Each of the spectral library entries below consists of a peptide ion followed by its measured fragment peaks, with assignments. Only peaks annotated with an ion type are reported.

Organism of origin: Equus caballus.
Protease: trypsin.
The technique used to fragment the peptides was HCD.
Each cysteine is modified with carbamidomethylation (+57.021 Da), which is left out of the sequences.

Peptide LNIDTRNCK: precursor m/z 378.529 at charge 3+
147.1128:100 "y1"
200.1393:86 "a2"
211.1077:18 "b2-NH3"
228.1347:21 "b2"
339.6713:63 "y5²⁺"
397.1848:22 "y6²⁺"
678.3360:72 "y5"
775.3510:13 "y6-H2O"
776.3373:21 "y6-NH3"
Confidence in the match: confident, 98%

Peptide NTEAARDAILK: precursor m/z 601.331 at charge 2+
143.0821:9 "int. AA"
147.1127:79 "y1"
188.1033:28 "a2"
198.0879:10 "b2-H2O"
201.0878:8 "int. EA"
216.0984:31 "b2"
227.1770:5 "int. IL"
260.1967:64 "y2"
272.1353:5 "int. RD"
406.1891:6 "b8-H2O²⁺"
444.3200:7 "y4"
544.3137:8 "y10²⁺"
741.3173:5 "b7-NH3"
758.3434:22 "b7"
786.4842:9 "y7"
829.3808:67 "b8"
857.5195:27 "y8"
914.4716:55 "a9"
925.4399:8 "b9-NH3"
942.4687:100 "b9"
969.5264:6 "y9-NH3"
986.5670:34 "y9"
1027.5537:30 "a10"
1055.5466:29 "b10"
Confidence in the match: confident, 98%

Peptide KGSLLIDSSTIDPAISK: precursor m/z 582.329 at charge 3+
147.1130:37 "y1"
169.0971:26 "b2-NH3"
186.1239:4 "b2"
187.1441:21 "int. TI-CO"
197.1287:10 "int. TI-H2O"
201.1235:35 "y4-NH3²⁺"
213.0871:5 "int. DP"
215.1391:12 "int. TI"
229.1182:23 "int. ID"
234.1451:29 "y2"
258.1624:9 "y5²⁺"
282.1808:11 "int. PAI"
284.1241:30 "int. DPA"
312.1564:5 "int. TID-H2O"
330.1664:5 "int. TID"
347.2284:18 "y3"
369.2126:12 "b4-NH3"
386.2404:5 "b4"
397.2104:16 "int. IDPA"
471.3308:8 "a5"
481.3139:5 "b5-H2O"
499.3242:36 "b5"
515.3195:100 "y5"
612.4099:18 "b6"
630.3447:24 "y6"
727.4381:20 "b7"
743.4283:17 "y7"
796.4570:5 "b8-H2O"
814.4664:4 "b8"
844.4719:11 "y8"
883.4901:5 "b9-H2O"
901.4948:5 "b9"
931.5058:5 "y9"
984.5410:9 "b10-H2O"
1002.5445:4 "b10"
Confidence in the match: confident, 99%

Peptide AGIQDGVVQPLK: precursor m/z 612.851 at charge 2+
143.1180:16 "int. GI-CO"
147.1129:46 "y1"
171.1127:6 "int. GI"
183.1491:14 "int. PL-CO"
211.1440:17 "int. PL"
216.0980:3 "int. QD-CO"
228.1344:13 "int. VQ"
242.1500:25 "b3"
244.0920:11 "int. QD"
256.1656:4 "int. GVV"
260.1968:14 "y2"
272.1244:18 "int. DGV"
299.1711:3 "int. GIQ"
301.1138:6 "int. QDG"
339.2020:4 "int. QPL"
339.2365:3 "y3-H2O"
357.1777:5 "int. IQD"
357.2497:100 "y3"
371.1934:6 "int. DGVV"
400.1846:8 "int. QDGV"
467.2980:18 "y4-H2O"
468.2834:24 "y4-NH3"
483.2780:15 "y9-H2O²⁺"
485.3087:8 "y4"
584.3777:23 "y5"
740.4667:30 "y7"
855.4957:30 "y8"
966.5327:21 "y9-NH3"
983.5521:13 "y9"
Confidence in the match: confident, 99%

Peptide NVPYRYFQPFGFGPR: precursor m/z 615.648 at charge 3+
175.1192:7 "y1"
186.1237:77 "a2"
214.1192:15 "b2"
217.1344:14 "int. PF-CO"
245.1280:6 "int. PF"
255.1445:5 "y2-NH3"
272.1712:16 "y2"
302.1495:3 "int. PFG"
312.1652:11 "y3-NH3"
533.2820:15 "y5"
680.3455:7 "y6"
767.8785:3 "y12²⁺"
777.4021:47 "y7"
807.9001:6 "y13-NH3²⁺"
816.4121:82 "y13²⁺"
816.9117:100 "y13²⁺ M+1"
827.4126:5 "b14-NH3²⁺"
855.4188:14 "int. PYRYFQ"
1052.5439:5 "y9"
1215.5847:7 "y10"
Confidence in the match: confident, 99%

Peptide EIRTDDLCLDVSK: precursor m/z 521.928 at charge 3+
147.1129:58 "y1"
187.1077:20 "int. VS"
201.1231:14 "int. DL-CO"
215.1030:8 "int. DV"
215.1390:14 "a2"
216.1342:17 "y2-H2O"
225.1234:7 "b2-H2O"
229.1188:8 "int. DL"
234.1449:63 "y2"
246.1270:25 "int. LC-CO"
274.1210:20 "int. LC"
333.2133:29 "y3"
381.2235:7 "b3-H2O"
382.2081:7 "b3-NH3"
389.1490:41 "int. DLC"
448.2408:30 "y4"
488.2133:9 "int. RTDD"
561.3249:31 "y5"
597.2983:27 "b5-H2O"
615.3098:14 "b5"
712.3268:96 "b6-H2O"
721.3560:26 "y6"
730.3368:100 "b6"
825.4153:9 "b7-H2O"
843.4220:14 "b7"
Confidence in the match: confident, 99%